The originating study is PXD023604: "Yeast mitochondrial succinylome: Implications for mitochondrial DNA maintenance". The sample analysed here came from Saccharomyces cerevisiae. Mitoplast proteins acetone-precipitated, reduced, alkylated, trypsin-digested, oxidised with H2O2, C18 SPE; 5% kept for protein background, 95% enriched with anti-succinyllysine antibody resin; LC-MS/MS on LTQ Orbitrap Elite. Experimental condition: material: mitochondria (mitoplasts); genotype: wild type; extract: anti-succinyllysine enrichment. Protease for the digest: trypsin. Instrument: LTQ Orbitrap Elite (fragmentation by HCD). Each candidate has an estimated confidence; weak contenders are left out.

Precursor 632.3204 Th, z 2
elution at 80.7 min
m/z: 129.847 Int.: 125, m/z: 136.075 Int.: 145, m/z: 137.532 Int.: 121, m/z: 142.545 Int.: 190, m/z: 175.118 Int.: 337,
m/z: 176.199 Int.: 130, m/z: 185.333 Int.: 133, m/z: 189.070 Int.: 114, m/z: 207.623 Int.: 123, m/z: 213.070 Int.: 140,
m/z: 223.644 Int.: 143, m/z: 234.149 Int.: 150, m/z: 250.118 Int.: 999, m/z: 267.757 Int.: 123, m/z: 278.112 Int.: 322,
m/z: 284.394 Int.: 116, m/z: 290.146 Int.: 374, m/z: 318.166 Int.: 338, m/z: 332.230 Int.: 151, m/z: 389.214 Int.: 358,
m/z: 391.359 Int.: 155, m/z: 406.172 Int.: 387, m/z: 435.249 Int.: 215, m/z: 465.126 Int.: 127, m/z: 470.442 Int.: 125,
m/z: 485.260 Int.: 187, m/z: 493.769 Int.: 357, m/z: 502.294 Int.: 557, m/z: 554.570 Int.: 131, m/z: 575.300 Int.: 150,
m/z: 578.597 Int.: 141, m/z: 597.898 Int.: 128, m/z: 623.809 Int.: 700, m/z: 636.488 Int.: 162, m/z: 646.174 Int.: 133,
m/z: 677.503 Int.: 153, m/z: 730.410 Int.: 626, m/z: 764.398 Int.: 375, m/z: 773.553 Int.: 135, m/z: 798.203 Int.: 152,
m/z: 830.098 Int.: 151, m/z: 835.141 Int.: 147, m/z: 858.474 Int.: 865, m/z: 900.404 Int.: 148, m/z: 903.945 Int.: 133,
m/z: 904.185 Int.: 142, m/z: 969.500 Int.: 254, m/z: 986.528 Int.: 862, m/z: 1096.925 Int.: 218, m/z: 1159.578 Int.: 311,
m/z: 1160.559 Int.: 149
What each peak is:
175.118 y(1)+
290.146 y(2)+
389.214 y(3)+
502.294 y(4)+
730.410 y(5)+
858.474 y(6)+
986.528 y(7)+
493.769 y(7)++
575.300 y(8)++
278.112 b(2)+
406.172 b(3)+
969.500 y(7)-NH3+
485.260 y(7)-NH3++
250.118 a(2)+
623.809 parent-NH3++
136.075 imm. Y
Matches:
1) NYQQK(succ)LVDR, 99%
Formula: C54H86N16O19; Precursor error: +0.6 ppm; Intensity explained: 57%; Bonds covered: 8 of 8; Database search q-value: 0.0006; Protein match: Protein CBP3, mitochondrial (CBP3, P21560); Protein's organism: Saccharomyces cerevisiae; Precursor neutral mass: 1262.626 Da